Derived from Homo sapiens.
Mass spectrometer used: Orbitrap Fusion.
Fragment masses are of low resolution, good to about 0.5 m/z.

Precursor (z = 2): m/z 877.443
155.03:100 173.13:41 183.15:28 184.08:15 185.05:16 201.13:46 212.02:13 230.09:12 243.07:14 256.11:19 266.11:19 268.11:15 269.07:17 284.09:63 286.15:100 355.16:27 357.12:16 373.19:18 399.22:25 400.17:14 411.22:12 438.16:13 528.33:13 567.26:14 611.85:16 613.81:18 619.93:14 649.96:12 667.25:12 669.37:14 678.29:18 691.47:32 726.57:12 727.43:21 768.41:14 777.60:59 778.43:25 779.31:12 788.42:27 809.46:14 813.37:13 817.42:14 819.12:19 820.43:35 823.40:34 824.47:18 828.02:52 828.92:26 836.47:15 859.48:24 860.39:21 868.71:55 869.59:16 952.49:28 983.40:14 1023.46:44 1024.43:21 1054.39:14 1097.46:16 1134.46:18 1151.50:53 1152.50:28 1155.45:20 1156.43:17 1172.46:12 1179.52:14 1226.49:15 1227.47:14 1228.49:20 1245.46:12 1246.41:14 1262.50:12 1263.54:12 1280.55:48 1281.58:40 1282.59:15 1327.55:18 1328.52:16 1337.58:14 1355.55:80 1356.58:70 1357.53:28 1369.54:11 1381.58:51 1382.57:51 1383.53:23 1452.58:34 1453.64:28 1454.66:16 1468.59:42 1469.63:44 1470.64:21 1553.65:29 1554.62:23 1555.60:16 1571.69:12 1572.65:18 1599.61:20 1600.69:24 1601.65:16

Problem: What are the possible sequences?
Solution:
* VTTATEQAER(+10.01)EEIMK(+8.01) (0.99)

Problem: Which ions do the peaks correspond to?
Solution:
155.03,y(1)
173.13,a(2)
201.13,b(2)
268.11,y(2)-H2O
269.07,y(2)-NH3
284.09,b(3)-H2O
286.15,y(2)
355.16,b(4)-H2O
373.19,b(4)
399.22,y(3)
528.33,y(4)
691.47,y(11)²⁺
777.60,y(13)²⁺
823.40,y(6)
824.47,y(6)+i
828.02,y(14)²⁺
868.71,precursor-H2O²⁺
952.49,y(7)
1023.46,y(8)
1024.43,y(8)+i
1097.46,b(10)
1134.46,y(9)-NH3
1151.50,y(9)
1152.50,y(9)+i
1226.49,b(11)
1227.47,b(11)+i
1262.50,y(10)-H2O
1263.54,y(10)-NH3
1280.55,y(10)
1281.58,y(10)+i
1327.55,a(12)
1337.58,b(12)-H2O
1355.55,b(12)
1356.58,b(12)+i
1381.58,y(11)
1382.57,y(11)+i
1452.58,y(12)
1453.64,y(12)+i
1468.59,b(13)
1469.63,b(13)+i
1553.65,y(13)
1554.62,y(13)+i
1571.69,a(14)
1599.61,b(14)
1600.69,b(14)+i

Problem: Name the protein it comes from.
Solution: Protein numb homolog (NUMB, P49757), residues 197 to 211.

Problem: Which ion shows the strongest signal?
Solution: Ion y(1) is the peak at m/z 155.03: the last residue (K), charge 1+.